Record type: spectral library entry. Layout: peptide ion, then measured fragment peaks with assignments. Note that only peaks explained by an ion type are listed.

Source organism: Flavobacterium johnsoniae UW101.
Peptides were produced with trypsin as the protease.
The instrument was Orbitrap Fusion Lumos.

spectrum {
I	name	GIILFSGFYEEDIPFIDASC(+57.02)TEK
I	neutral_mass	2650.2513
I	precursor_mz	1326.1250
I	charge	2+
m/z 相対強度 帰属
171.112 0.07 b_2
199.179 0.04 internal-II-CO
217.132 0.04 internal-PF-CO
227.174 0.07 internal-II
233.163 0.03 internal-LF-CO
245.127 0.09 internal-PF
258.144 0.05 y_2-H2O
261.158 0.03 internal-LF
274.117 0.03 internal-FSG-H2O
284.195 0.45 b_3
292.128 0.07 internal-FSG
293.112 0.05 internal-YE
358.210 0.05 internal-IPF
369.284 0.04 a_4
377.201 0.06 y_3
397.279 0.07 b_4
405.211 0.06 internal-LFSG
422.153 0.03 internal-YEE
439.195 0.03 internal-FSGF
473.237 0.14 internal-DIPF
516.351 0.04 a_5
537.181 0.06 internal-YEED
537.231 0.15 y_4
544.274 0.06 internal-PFIDA
544.347 0.03 b_5
624.263 0.20 y_5
631.304 0.04 internal-PFIDAS
695.299 0.32 y_6
792.314 0.03 y_7-H2O
810.324 0.32 y_7
817.457 0.03 b_8-H2O
923.408 0.12 y_8
1070.471 0.06 y_9
1149.516 0.09 y_10-H2O
1167.527 1.00 y_10
1280.611 0.12 y_11
1395.635 0.07 y_12
1524.676 0.05 y_13
1816.789 0.03 y_15
}
Estimated confidence: 99%

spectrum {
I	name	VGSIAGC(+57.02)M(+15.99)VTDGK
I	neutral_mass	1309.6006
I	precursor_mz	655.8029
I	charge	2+
m/z 相対強度 帰属
129.101 0.17 a_2
145.060 0.05 internal-GS
147.112 0.07 y_1
157.096 0.28 b_2
157.132 0.05 internal-IA-CO
173.127 0.39 internal-SI-CO
185.127 0.06 internal-IA
186.123 0.04 y_2-H2O
201.122 0.13 internal-SI
204.133 0.31 y_2
216.133 0.04 a_3
226.117 0.39 b_3-H2O
240.133 0.25 internal-GSI-H2O
244.128 0.54 b_3
258.143 0.12 internal-GSI
289.095 0.05 internal-AGC(+57.02)
319.160 0.20 y_3
329.181 0.19 internal-GSIA
339.201 0.12 b_4-H2O
365.093 0.09 internal-GC(+57.02)M(+15.99)
402.196 0.05 y_4-H2O
410.238 0.06 b_5-H2O
420.207 0.43 y_4
436.130 0.07 internal-AGC(+57.02)M(+15.99)
464.161 0.05 internal-GC(+57.02)M(+15.99)V
477.702 0.05 y_9++
519.275 0.18 y_5
602.311 0.11 y_6-CH4SO
666.309 0.15 y_6
762.340 0.12 y_7-CH4SO
819.362 0.71 y_8-CH4SO
826.338 0.13 y_7
865.351 0.05 y_8-H2O
883.359 0.88 y_8
890.398 0.86 y_9-CH4SO
936.384 0.06 y_9-H2O
954.396 1.00 y_9
1003.481 0.07 y_10-CH4SO
1067.479 0.07 y_10
1090.511 0.05 y_11-CH4SO
1147.534 0.11 y_12-CH4SO
1154.510 0.05 y_11
1211.530 0.10 y_12
}
Estimated confidence: 99%